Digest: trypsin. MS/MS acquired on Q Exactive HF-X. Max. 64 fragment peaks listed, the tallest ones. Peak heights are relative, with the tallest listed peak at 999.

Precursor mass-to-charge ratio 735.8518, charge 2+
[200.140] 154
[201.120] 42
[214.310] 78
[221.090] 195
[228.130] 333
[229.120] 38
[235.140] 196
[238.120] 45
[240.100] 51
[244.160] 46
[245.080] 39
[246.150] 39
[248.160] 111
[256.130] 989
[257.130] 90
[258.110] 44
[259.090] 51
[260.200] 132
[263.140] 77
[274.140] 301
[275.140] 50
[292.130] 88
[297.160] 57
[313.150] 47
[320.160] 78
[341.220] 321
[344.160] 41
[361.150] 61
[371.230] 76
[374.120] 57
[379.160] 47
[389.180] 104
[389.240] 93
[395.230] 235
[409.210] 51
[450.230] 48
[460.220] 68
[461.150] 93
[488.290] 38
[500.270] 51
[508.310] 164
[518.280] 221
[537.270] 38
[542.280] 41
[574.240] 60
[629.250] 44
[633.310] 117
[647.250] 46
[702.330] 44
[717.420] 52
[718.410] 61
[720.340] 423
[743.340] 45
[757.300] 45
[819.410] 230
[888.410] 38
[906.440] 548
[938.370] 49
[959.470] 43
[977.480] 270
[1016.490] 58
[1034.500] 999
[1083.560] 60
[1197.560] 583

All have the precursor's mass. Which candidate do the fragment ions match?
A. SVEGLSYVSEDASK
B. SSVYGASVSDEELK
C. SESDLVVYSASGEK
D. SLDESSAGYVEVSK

Choose B, SSVYGASVSDEELK.

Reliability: 0.99
Fragment annotation: y10 at 1034.500 | b3-H2O at 256.130 | y11 at 1197.560 | y8 at 906.440 | y6 at 720.340 | b3 at 274.140 | y9 at 977.480 | y7 at 819.410 | y4 at 518.280 | internal YG at 221.090 | y2 at 260.200 | y5 at 633.310 | y3 at 389.240 | internal SDEE at 461.150 | internal YGA at 292.130 | internal VYG at 320.160 | internal VY at 263.140 | y3-H2O at 371.230 | y10-H2O at 1016.490 | internal DEE at 374.120 | y4-H2O at 500.270 | internal YGAS at 379.160 | y6-H2O at 702.330 | y9-H2O at 959.470